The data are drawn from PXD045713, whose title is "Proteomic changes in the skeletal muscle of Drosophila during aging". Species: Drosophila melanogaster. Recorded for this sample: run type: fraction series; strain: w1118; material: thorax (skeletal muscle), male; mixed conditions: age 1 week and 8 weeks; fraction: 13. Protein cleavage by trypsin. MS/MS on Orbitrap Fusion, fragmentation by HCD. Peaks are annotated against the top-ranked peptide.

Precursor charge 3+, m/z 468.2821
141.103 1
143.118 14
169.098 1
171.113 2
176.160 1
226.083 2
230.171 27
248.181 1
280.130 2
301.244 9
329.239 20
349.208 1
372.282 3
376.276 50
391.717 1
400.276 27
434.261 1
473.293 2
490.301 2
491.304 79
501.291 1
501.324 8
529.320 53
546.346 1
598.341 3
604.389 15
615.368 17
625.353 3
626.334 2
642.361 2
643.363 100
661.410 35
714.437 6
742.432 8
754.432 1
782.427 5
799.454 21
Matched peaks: {"y(1) +K[TMT6plex]": 376.276, "y(2) +D": 491.304, "y(3) +I": 604.389, "y(4) +G": 661.410, "b(1) +[TMT6plex]-V": 329.239, "b(2) +A": 400.276, "b(3) +E": 529.320, "b(4) +N": 643.363, "b(5) +V": 742.432, "b(6) +G": 799.454, "y(2)-H2O": 473.293, "b(4)-H2O": 625.353, "b(4)-NH3": 626.334, "b(6)-NH3": 782.427, "a(1)": 301.244, "a(2)": 372.282, "a(3)": 501.324, "a(4)": 615.368, "a(5)": 714.437, "internal-GI-CO": 143.118, "internal-GI": 171.113, "whole tag": 230.171}
Likeliest peptide: [TMT6plex]-VAENVGIDK[TMT6plex]
Probability: 99%
Other contenders: none in contention
Mods: a TMT 6/10/11-plex tag on the N-terminus and a TMT 6/10/11-plex tag on K9; Elemental formula: C56[13C]8H109N13[15N]2O19; Mass error: +0.8 ppm; Intensity explained: 96%; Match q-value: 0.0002